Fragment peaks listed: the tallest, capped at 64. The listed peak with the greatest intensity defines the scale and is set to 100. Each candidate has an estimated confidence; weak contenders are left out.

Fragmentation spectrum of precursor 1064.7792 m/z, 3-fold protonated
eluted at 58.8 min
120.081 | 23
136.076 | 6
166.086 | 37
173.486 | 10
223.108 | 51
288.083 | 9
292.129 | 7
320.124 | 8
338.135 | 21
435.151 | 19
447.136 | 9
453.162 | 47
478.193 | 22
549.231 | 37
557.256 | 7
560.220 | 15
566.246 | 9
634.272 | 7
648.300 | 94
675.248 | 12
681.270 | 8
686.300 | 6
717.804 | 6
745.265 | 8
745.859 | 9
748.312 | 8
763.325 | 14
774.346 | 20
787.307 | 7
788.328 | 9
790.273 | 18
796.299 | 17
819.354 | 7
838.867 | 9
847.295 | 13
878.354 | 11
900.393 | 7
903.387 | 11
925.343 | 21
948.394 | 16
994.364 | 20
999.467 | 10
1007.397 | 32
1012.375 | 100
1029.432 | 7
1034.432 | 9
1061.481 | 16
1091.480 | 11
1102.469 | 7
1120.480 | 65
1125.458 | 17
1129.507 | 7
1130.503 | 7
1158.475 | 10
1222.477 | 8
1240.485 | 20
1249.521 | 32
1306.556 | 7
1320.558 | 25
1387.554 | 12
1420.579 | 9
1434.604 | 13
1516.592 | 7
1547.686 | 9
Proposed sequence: ADYQAVDDEIEANLEEFDISEDDIDDGF
Posterior probability: 0.99
Molecular formula: C136H194N30O59
Precursor error: +1.7 ppm
Explained intensity: 74%
Bonds covered: 24 of 27
Protein's organism: Homo sapiens
Neutral mass: 3191.316 Da
Order not fixed by the main ion series: A1-Q4
Ions assigned:
ion	m/z
Imm-F	120.081
Imm-Y	136.076
y1	166.086
y2	223.108
int DDG	288.083
int YQ	292.129
y3-H2O	320.124
y3	338.135
y4-H2O	435.151
int SEDD	447.136
y4	453.162
b4	478.193
b5	549.231
y5	566.246
b6	648.300
y6	681.270
b7	763.325
y7	796.299
b8	878.354
y8	925.343
y9-H2O	994.364
b9	1007.397
y9	1012.375
b10-H2O	1102.469
b10	1120.480
y10	1125.458
y11-H2O	1222.477
y11	1240.485
b11	1249.521
b12	1320.558
y12	1387.554
b13	1434.604
y13	1516.592
b14	1547.686

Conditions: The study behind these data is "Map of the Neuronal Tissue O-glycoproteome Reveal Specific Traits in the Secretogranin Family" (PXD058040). The sample analysed here came from Homo sapiens. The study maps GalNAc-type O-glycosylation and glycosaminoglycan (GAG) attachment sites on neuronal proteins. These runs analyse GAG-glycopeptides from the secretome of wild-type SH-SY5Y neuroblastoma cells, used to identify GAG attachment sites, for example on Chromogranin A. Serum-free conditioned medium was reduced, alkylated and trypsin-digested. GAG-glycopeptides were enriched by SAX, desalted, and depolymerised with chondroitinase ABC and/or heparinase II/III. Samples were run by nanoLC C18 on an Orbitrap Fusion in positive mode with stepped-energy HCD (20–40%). Sample details: strain: SH-SY5Y; material: conditioned culture medium (secretome); genotype: wild type; medium: serum-free RPMI. The protein sample was treated with trypsin for digestion. For these measurements the instrument was Orbitrap Fusion and fragmentation was done by HCD.